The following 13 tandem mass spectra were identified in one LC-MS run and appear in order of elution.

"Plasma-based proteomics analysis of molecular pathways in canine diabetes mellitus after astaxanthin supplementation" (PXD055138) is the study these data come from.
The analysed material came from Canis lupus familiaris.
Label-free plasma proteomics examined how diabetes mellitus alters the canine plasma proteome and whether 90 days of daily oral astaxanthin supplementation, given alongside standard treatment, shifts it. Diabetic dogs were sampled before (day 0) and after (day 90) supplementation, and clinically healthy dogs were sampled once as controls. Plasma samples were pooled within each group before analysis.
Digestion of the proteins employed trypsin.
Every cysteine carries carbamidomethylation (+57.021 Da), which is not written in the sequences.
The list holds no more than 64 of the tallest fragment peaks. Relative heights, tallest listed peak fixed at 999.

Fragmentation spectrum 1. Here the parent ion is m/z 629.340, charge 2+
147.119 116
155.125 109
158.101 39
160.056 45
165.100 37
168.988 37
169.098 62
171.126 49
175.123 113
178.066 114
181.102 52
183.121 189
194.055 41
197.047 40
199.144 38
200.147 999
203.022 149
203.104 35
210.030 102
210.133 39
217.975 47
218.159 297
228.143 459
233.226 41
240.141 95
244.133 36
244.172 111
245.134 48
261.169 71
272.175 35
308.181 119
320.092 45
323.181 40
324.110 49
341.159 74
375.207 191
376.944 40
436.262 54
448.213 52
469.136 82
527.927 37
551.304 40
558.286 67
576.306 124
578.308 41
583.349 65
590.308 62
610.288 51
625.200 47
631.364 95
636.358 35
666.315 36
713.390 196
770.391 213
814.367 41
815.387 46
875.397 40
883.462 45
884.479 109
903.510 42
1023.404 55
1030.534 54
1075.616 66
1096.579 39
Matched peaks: 200.147 [a2], 228.143 [b2], 218.159 [y2], 770.391 [y7], 713.390 [y6], 375.207 [b3], 576.306 [y5], 308.181 [LGH internal], 147.119 [y1], 558.286 [y5-H2O], 1030.534 [y9], 448.213 [y4], 883.462 [y8], 323.181 [GHK internal], 210.133 [b2-H2O]
Interpretation: NLFLGHKDDAK
Confidence in the match: near certain, 99%
Alternatives: none in contention

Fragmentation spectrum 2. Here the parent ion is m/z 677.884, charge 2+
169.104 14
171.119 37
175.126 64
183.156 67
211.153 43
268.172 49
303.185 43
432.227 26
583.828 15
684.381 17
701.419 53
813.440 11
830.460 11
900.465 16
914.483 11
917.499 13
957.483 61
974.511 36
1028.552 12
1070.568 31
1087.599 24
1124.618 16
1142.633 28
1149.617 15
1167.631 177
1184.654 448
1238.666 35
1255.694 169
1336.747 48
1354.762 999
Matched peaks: 1354.762 [prec], 1184.654 [y11], 1167.631 [y11-NH3], 1255.694 [y12], 175.126 [y1], 957.483 [y9-NH3], 701.419 [y6], 268.172 [b3], 303.185 [y3], 171.119 [b2], 974.511 [y9], 1238.666 [y12-NH3], 1070.568 [y10-NH3], 432.227 [y4], 1087.599 [y10], 684.381 [y6-NH3], 900.465 [y8-NH3], 583.828 [y11-H2O++], 169.104 [AP internal], 917.499 [y8], 830.460 [y7], 813.440 [y7-NH3]
Interpretation: VAPLGSELREGAR
Confidence in the match: near certain, 99%
Alternatives: none in contention

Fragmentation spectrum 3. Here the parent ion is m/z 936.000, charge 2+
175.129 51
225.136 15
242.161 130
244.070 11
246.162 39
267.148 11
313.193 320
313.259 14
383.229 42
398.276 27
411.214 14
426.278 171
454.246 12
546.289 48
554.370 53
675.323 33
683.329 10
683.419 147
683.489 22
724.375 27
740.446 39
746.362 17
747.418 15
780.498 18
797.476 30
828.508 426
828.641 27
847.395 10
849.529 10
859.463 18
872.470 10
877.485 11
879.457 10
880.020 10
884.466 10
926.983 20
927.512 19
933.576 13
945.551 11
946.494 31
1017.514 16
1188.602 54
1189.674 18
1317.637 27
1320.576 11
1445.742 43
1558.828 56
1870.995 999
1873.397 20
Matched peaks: 1870.995 [prec], 313.193 [b3], 426.278 [b4], 683.419 [b6], 242.161 [b2], 1558.828 [y15], 1188.602 [y12], 554.370 [b5], 546.289 [y4], 1445.742 [y14], 383.229 [y3], 740.446 [b7], 246.162 [y2], 675.323 [y5], 946.494 [y8], 797.476 [b8], 1317.637 [y13], 926.983 [prec-H2O++], 927.512 [prec-NH3++], 859.463 [y7], 746.362 [y6], 1017.514 [y9], 879.457 [y17++]
Interpretation: LQALKEGGGASLAEYHAR
Confidence in the match: near certain, 99%
Alternatives: none in contention

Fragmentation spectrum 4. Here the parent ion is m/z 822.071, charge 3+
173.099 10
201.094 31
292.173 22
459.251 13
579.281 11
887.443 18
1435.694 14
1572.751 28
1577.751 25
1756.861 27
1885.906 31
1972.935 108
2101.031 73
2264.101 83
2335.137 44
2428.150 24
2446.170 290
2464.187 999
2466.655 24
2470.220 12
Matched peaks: 2464.187 [prec], 1972.935 [y16], 2264.101 [y18], 2101.031 [y17], 2335.137 [y19], 1885.906 [y15], 1572.751 [y12], 1756.861 [y14], 1577.751 [b13], 887.443 [y7], 1435.694 [y11], 459.251 [y3], 579.281 [b5]
Interpretation: EAYKSEIAHRYNDLGEEHFR
Confidence in the match: near certain, 99%
Alternatives: none in contention

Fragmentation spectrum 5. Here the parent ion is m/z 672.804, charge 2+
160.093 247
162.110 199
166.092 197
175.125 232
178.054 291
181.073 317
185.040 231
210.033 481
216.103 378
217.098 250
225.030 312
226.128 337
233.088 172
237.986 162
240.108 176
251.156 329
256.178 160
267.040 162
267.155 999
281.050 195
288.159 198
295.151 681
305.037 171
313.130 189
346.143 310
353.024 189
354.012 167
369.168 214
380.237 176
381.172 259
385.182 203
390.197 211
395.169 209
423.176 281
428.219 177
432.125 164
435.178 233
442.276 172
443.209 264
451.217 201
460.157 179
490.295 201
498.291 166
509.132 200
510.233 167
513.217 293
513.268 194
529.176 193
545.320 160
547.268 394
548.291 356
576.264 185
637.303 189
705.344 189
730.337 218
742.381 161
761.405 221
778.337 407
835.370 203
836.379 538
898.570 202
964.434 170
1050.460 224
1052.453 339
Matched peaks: 267.155 [a2], 295.151 [b2], 778.337 [y7], 547.268 [y5], 381.172 [y7-NH3++], 175.125 [y1], 1050.460 [y10], 835.370 [y8], 510.233 [b4]
Interpretation: FFSQGCAPGSMR
Confidence in the match: very likely, 90%
Alternatives: none in contention

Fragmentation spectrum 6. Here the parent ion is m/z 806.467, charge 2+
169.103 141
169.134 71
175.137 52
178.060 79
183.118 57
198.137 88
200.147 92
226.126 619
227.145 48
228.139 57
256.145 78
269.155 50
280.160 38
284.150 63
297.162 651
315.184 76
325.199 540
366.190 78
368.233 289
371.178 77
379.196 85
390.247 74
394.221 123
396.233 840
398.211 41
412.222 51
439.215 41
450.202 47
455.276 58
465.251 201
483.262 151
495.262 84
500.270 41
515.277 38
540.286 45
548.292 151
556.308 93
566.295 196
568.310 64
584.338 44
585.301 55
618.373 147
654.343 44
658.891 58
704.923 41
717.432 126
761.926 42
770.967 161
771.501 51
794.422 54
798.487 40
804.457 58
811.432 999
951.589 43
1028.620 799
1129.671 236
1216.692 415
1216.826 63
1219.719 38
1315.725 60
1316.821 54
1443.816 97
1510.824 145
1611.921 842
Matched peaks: 1611.921 [prec], 396.233 [b4], 1028.620 [y9], 297.162 [b3], 1216.692 [y11], 368.233 [a4], 1129.671 [y10], 465.251 [b5-H2O], 566.295 [b6-H2O], 770.967 [y14++], 483.262 [b5], 618.373 [y5], 169.103 [b2], 717.432 [y6], 1443.816 [y13], 556.308 [y10-H2O++], 379.196 [b4-NH3], 390.247 [y3], 1315.725 [y12], 228.139 [QV internal], 412.222 [PQVS internal], 269.155 [a3], 761.926 [y14-H2O++]
Interpretation: APQVSTPTLVEVSRK
Confidence in the match: near certain, 99%
Alternatives: none in contention

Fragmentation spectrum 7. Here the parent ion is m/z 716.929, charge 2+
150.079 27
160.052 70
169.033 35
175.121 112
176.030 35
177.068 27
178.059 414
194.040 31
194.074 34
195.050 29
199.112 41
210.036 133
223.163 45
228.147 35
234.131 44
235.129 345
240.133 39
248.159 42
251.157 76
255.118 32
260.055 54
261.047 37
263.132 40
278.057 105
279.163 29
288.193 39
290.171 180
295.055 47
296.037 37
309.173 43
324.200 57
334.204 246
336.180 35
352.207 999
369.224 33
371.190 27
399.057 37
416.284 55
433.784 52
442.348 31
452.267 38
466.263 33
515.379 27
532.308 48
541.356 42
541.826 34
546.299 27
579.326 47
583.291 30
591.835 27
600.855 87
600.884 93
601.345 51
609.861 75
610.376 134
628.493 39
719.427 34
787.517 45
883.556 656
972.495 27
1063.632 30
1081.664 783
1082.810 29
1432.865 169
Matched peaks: 352.207 [b3], 1081.664 [y10], 883.556 [y8], 334.204 [b3-H2O], 1432.865 [prec], 175.121 [y1], 600.855 [y11-H2O++], 251.157 [LH internal], 609.861 [y11++], 324.200 [a3], 416.284 [y3], 601.345 [y11-NH3++], 532.308 [b5-H2O], 223.163 [LH-CO internal], 199.112 [PT internal], 369.224 [PGTL internal], 1063.632 [y10-H2O]
Interpretation: TLHPTPGTLVQLR
Confidence in the match: very likely, 90%
Alternatives: none in contention

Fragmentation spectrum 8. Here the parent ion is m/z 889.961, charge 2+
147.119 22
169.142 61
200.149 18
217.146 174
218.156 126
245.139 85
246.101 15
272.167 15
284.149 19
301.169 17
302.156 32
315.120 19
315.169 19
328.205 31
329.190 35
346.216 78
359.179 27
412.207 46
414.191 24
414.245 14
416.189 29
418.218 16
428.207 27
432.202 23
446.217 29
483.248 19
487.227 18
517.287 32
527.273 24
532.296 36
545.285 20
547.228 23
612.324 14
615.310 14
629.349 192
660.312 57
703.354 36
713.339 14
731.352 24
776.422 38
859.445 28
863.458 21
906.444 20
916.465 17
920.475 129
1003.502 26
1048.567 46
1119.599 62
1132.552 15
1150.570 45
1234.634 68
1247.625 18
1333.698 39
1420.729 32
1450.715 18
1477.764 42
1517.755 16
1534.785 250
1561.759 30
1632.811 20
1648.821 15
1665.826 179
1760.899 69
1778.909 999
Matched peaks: 1778.909 [prec], 1534.785 [y15], 629.349 [y5], 1665.826 [y16], 217.146 [a2], 920.475 [y8], 218.156 [y2], 245.139 [b2], 346.216 [y3], 1234.634 [y11], 1119.599 [y10], 660.312 [b7], 1048.567 [y9], 412.207 [PWQ internal], 1150.570 [b12], 1477.764 [y14], 1333.698 [y12], 776.422 [y6], 703.354 [a8], 532.296 [y4], 329.190 [y3-NH3], 302.156 [b3], 1420.729 [y13], 517.287 [a6], 328.205 [y3-H2O], 1561.759 [b15], 446.217 [b5], 859.445 [b9], 428.207 [b5-H2O], 359.179 [b4], 1003.502 [b11], 527.273 [b6-H2O], 731.352 [b8], 147.119 [y1], 863.458 [y7], 1632.811 [b16], 545.285 [b6], 284.149 [b3-H2O], 315.169 [DAK internal], 483.248 [PWQA internal], 1247.625 [b13], 916.465 [b10], 1517.755 [y15-NH3], 418.218 [a5], 1648.821 [y16-NH3], 1132.552 [b12-H2O], 713.339 [b8-H2O], 414.245 [VDAK internal], 612.324 [y5-NH3], 615.310 [b13-H2O++]
Interpretation: IMGGSVDAKGSFPWQAK
Confidence in the match: near certain, 99%
Alternatives: none in contention

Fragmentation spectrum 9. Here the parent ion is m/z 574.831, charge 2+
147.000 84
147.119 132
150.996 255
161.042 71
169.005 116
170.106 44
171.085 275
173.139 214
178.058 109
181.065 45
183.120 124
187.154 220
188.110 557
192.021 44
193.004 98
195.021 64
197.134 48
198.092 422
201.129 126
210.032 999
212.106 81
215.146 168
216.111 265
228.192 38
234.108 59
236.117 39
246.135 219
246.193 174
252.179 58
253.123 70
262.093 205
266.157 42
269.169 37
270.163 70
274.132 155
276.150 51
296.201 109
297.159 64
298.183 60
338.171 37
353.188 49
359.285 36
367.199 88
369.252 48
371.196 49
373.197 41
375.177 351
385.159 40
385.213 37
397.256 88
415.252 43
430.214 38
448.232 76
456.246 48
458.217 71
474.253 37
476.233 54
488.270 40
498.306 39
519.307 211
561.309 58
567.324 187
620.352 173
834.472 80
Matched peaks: 188.110 [a2], 198.092 [b2-H2O], 519.307 [y4], 620.352 [y5], 834.472 [y7], 297.159 [b3-H2O]
Interpretation: NTVTLTCLVK
Confidence in the match: very likely, 90%
Alternatives: none in contention

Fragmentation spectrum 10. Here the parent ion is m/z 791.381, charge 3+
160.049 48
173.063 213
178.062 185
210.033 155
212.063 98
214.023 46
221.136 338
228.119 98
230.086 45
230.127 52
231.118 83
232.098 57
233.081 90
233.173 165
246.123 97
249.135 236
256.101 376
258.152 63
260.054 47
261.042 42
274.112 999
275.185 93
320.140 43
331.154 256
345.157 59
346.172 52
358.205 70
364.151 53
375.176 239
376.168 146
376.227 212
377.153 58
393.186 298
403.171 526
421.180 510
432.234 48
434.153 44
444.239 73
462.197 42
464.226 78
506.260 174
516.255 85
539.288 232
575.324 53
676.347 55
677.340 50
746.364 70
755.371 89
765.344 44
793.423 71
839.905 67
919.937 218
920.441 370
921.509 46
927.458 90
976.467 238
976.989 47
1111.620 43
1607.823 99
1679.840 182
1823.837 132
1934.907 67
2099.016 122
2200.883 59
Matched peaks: 274.112 [b3], 403.171 [b4-H2O], 421.180 [b4], 256.101 [b3-H2O], 920.441 [y15++ iso1], 393.186 [a4], 976.467 [y16++], 539.288 [y4], 919.937 [y15++], 173.063 [b2], 376.227 [y3], 2099.016 [y17], 1607.823 [y13], 275.185 [y2], 927.458 [y7], 516.255 [b5-H2O], 231.118 [VM internal], 464.226 [y7++], 444.239 [ICAV internal], 358.205 [y3-H2O], 746.364 [y12-NH3++], 1934.907 [y16-NH3], 839.905 [y14++], 258.152 [y2-NH3], 676.347 [y5], 364.151 [DTF internal], 677.340 [y5 iso1], 765.344 [b7], 1111.620 [y9], 462.197 [CAVM internal]
Interpretation: GDTFICAVMHEALHNHYTQK
Confidence in the match: very likely, 90%
Alternatives: none in contention

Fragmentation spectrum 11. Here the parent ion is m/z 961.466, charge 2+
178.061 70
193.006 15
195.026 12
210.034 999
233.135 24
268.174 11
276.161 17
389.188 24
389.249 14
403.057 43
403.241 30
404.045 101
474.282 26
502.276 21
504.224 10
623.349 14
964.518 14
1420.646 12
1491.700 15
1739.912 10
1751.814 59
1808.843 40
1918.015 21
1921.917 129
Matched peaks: 1921.917 [prec], 1751.814 [y15], 1808.843 [y16], 474.282 [a5], 502.276 [b5], 276.161 [y2], 1491.700 [y13], 623.349 [y5], 389.249 [y3], 1420.646 [y12], 268.174 [b3]
Interpretation: LGPYAGDMEDHLSFLEK
Confidence in the match: very likely, 90%
Alternatives: none in contention

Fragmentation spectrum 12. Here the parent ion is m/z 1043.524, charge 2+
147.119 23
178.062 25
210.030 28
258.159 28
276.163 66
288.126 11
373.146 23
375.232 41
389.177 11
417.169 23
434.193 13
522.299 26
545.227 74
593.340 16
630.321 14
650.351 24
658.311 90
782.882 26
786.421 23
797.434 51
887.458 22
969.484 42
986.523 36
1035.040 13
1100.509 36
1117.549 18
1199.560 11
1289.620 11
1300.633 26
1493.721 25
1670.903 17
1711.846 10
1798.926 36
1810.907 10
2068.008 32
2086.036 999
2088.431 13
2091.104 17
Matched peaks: 2086.036 [prec], 658.311 [b6], 545.227 [b5], 276.163 [y2], 797.434 [y7], 969.484 [y9], 375.232 [y3], 1100.509 [y10], 986.523 [b9], 1798.926 [y16], 1300.633 [y12], 782.882 [b15++], 522.299 [y4], 1493.721 [b14], 650.351 [y6], 147.119 [y1], 417.169 [b4], 786.421 [b7], 373.146 [DEQ internal], 887.458 [b8], 1117.549 [b10], 593.340 [y5], 630.321 [a6], 1035.040 [prec-NH3++], 1199.560 [y11], 288.126 [b3], 389.177 [a4], 1289.620 [b12], 1810.907 [b17], 1711.846 [b16]
Interpretation: ATDEQLKTVMGDFGAFVEK
Confidence in the match: near certain, 99%
Alternatives: none in contention

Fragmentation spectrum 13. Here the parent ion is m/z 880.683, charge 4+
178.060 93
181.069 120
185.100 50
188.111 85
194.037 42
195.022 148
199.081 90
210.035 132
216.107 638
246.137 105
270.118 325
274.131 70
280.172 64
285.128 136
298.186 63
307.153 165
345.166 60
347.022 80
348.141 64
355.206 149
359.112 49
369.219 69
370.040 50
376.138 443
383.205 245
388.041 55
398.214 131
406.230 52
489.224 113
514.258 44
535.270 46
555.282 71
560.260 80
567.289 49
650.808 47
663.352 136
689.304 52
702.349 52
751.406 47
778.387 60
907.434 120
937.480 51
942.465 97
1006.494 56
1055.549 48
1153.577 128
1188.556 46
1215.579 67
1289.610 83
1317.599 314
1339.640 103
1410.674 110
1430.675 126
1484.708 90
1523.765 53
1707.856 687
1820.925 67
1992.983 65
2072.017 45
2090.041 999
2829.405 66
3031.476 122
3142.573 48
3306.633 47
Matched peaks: 2090.041 [y19], 1707.856 [y15], 216.107 [b2], 376.138 [b3], 270.118 [PGD internal], 1317.599 [b11], 383.205 [LPGD internal], 307.153 [y2], 663.352 [y5], 1153.577 [y9], 1430.675 [b12], 3031.476 [y27], 907.434 [y7], 489.224 [b4], 1410.674 [y12], 1339.640 [y11], 199.081 [b2-NH3], 1484.708 [b27-NH3++], 188.111 [a2], 1289.610 [a11], 560.260 [b5], 555.282 [PSLAAD internal], 274.131 [CL internal], 369.219 [PSLA internal], 1820.925 [y16], 1215.579 [y22-NH3++], 1992.983 [y18], 280.172 [LPS-H2O internal], 348.141 [a3], 298.186 [LPS internal], 778.387 [y6], 345.166 [CLA internal], 1006.494 [y8], 1523.765 [y13], 689.304 [b6], 406.230 [y3], 567.289 [PGDLPS internal], 359.112 [b3-NH3], 1055.549 [b19++], 1188.556 [b10], 535.270 [y4], 2072.017 [y19-H2O]
Interpretation: SQCLAEVERDELPGDLPSLAADFVEDKEVCK
Confidence in the match: near certain, 99%
Alternatives: none in contention